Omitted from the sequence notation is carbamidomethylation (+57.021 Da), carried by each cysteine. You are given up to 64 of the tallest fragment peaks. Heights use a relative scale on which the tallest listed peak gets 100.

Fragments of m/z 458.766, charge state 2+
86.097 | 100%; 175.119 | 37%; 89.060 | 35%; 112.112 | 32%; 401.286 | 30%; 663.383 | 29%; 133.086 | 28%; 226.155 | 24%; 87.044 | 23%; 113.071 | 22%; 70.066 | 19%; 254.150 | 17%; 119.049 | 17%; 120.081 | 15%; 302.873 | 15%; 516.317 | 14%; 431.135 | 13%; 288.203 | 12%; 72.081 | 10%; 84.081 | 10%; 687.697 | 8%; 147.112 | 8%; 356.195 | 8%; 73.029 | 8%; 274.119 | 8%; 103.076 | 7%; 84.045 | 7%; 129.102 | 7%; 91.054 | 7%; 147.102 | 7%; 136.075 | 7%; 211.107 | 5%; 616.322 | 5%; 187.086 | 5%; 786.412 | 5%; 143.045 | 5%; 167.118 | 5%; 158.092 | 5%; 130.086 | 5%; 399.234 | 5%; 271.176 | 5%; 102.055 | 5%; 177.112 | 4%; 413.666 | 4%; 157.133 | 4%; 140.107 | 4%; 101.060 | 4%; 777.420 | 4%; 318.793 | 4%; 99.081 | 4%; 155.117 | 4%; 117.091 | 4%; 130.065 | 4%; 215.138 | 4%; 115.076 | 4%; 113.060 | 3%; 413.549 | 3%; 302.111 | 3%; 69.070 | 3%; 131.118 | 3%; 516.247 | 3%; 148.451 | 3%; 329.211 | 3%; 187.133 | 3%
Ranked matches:
* [Delta:H(2)C(2)]-LNFDLLR, probability 85%
Mods: an acetaldehyde adduct on the N-terminus
Explained intensity: 46%
Cleavages seen: 6 of 6
Protein match: Myosin-binding protein C, cardiac-type (Mybpc3, O70468)
Measured neutral mass: 915.517 Da
Assigned peaks: y1 175.119, y2 288.203, y3 401.286, y4 516.317, y5 663.383, y6 777.420, b1 140.107, b2 254.150, b4 516.247, y1-NH3 158.092, y2-NH3 271.176, a1 112.112, a2 226.155, L/I immonium 86.097, F immonium 120.081

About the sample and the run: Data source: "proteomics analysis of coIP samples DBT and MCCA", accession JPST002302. The sample originates from Mus musculus. Protein cleavage by trypsin. MS instrument: Q Exactive | fragmentation: HCD.